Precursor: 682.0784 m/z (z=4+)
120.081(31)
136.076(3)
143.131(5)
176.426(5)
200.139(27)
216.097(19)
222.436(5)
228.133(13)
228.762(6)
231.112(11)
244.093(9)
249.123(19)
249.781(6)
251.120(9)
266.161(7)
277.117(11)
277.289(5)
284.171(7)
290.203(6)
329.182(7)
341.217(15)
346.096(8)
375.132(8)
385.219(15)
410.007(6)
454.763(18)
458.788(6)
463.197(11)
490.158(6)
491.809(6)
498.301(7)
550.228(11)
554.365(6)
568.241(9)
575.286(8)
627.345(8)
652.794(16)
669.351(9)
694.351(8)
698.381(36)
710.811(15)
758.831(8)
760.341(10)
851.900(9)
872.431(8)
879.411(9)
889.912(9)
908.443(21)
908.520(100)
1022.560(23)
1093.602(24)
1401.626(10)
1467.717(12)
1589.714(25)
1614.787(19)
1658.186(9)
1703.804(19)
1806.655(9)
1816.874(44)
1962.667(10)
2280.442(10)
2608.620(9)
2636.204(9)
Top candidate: EFFGSSQLSQFMDQANPLAELTHK, near certain, 99%
Modified residues: none
Elemental formula: C121H181N31O39S
Precursor error: -0.3 ppm
Bond coverage: 12 of 23
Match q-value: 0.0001
Taxon: Staphylococcus aureus
Precursor neutral mass: 2724.284 Da
Order not fixed by the main ion series: E1-F2, F3-S5, S6-Q10, M12-Q14, P17-L18, H23-K24
Peak assignments: 284.171 y2 +HK, 385.219 y3 +T, 498.301 y4 +L, 627.345 y5 +E, 698.381 y6 +A, 908.520 y8 +PL, 454.763 y8++, 1022.560 y9 +N, 1093.602 y10 +A, 1467.717 y13 +MDQ, 1614.787 y14 +F, 277.117 b2 +EF, 568.241 b5 +FGS, 266.161 y2-H2O, 463.197 b4-H2O, 550.228 b5-H2O, 249.123 a2, 216.097 int SQ, 244.093 int DQ, 329.182 int SQL, 375.132 int MDQ, 120.081 immonium F

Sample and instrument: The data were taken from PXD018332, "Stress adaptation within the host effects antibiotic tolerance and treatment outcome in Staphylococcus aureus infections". This one is from Staphylococcus aureus. The sample: extract: insoluble protein fraction, trypsin digest. Cleavage enzyme: trypsin. Spectra were acquired on Q Exactive.